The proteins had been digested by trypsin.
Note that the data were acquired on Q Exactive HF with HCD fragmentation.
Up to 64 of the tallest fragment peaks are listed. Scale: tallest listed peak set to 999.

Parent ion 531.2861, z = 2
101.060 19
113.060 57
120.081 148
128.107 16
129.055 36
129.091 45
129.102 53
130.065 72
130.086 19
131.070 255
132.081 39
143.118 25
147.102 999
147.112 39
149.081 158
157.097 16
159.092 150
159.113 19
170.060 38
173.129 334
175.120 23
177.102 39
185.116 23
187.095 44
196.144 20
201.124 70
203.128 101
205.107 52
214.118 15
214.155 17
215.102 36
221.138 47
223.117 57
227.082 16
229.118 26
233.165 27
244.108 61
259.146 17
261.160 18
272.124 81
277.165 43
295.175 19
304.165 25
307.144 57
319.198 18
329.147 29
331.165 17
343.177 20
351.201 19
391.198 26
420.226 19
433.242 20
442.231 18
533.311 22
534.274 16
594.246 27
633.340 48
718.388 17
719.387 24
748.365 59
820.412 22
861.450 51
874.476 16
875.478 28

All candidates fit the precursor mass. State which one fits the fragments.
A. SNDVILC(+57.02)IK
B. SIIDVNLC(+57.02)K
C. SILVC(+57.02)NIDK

The answer is B. Matched b and y fragment ions: 3 for A, 8 for B and 4 for C.

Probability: 99%
Annotated peaks:
a2: 173.129
b2: 201.124
y6: 748.365
y2: 307.144
y1-H2O: 129.102
y7: 861.450
y5: 633.340
y1: 147.112
y3: 420.226
y1-NH3: 130.086
y4: 534.274